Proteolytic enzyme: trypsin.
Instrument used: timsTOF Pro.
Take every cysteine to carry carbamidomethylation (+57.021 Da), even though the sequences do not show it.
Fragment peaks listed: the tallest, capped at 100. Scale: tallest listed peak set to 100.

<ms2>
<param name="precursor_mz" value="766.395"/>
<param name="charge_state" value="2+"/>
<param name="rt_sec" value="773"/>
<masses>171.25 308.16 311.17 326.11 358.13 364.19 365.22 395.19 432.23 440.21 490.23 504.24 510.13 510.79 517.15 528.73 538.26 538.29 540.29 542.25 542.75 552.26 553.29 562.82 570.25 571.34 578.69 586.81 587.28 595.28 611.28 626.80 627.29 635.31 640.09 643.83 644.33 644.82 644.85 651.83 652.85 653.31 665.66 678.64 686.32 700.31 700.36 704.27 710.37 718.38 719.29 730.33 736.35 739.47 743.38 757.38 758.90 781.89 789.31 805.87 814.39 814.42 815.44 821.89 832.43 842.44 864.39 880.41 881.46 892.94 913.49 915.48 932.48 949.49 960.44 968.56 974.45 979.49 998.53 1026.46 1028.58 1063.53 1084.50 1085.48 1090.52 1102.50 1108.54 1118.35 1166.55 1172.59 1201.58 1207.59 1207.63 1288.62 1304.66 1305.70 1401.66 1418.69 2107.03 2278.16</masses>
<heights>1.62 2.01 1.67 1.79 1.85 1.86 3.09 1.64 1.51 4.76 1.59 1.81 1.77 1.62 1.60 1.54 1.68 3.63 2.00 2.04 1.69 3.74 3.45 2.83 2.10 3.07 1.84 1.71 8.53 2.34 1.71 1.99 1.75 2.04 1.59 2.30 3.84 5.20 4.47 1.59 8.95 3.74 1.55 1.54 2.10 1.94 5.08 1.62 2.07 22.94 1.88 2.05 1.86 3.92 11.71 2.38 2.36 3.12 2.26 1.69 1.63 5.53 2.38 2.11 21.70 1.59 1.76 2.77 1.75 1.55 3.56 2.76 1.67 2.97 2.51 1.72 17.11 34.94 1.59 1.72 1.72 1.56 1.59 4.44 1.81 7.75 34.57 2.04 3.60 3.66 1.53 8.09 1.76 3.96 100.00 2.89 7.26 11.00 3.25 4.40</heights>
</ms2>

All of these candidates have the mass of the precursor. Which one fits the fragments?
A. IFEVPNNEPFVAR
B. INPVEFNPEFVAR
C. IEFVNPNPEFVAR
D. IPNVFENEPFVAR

Chosen: B (INPVEFNPEFVAR).

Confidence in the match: 99%
Peak identities: 1304.66: y11 | 979.49: y8 | 1108.54: y9 | 718.38: y6 | 832.43: y7 | 1418.69: y12 | 587.28: internal PVEFN | 1207.59: y10 | 1401.66: y12-NH3 | 814.42: b7 | 644.82: y11-NH3(2+) isotope | 700.36: b6 | 440.21: internal NPVE | 644.33: y11-NH3(2+) | 553.29: b5 | 757.38: precursor-H2O(2+) | 643.83: y11-H2O(2+) | 308.16: b3-NH3 | 1090.52: y9-H2O | 311.17: internal NPV | 490.23: internal VEFN